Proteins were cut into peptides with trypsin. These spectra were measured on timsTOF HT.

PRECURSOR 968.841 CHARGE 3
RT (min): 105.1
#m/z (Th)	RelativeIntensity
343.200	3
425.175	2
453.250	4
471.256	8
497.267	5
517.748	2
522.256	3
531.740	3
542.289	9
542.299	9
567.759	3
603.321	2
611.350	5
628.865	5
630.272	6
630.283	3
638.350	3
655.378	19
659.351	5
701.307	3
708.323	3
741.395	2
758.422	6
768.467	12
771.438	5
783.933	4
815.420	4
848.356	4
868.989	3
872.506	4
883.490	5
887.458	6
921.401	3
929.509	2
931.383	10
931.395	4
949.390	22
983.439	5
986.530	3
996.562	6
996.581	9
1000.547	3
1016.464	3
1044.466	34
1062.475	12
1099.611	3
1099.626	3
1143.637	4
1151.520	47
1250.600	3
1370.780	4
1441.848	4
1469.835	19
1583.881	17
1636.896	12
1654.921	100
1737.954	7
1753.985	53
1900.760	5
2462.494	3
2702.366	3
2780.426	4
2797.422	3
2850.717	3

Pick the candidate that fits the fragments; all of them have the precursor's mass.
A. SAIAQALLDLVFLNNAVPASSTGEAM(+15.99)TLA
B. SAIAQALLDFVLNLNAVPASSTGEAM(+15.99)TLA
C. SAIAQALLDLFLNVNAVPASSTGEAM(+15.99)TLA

SAIAQALLDLFLNVNAVPASSTGEAM(+15.99)TLA, listed as C. b and y ions matched: 17 for A, 16 for B and 19 for C.

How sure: 99%
Peak assignments: 343.200 = b4, 453.250 = b5-H2O, 471.256 = b5, 522.256 = y5, 542.289 = b6, 638.350 = b7-NH3, 655.378 = b7, 708.323 = y7, 768.467 = b8, 883.490 = b9, 983.439 = y10, 996.581 = b10, 1143.637 = b11, 1151.520 = y12, 1250.600 = y13, 1370.780 = b13, 1441.848 = a14, 1469.835 = b14, 1583.881 = b15, 1636.896 = b16-H2O, 1654.921 = b16, 1753.985 = b17, 2702.366 = b27, 2797.422 = b28-H2O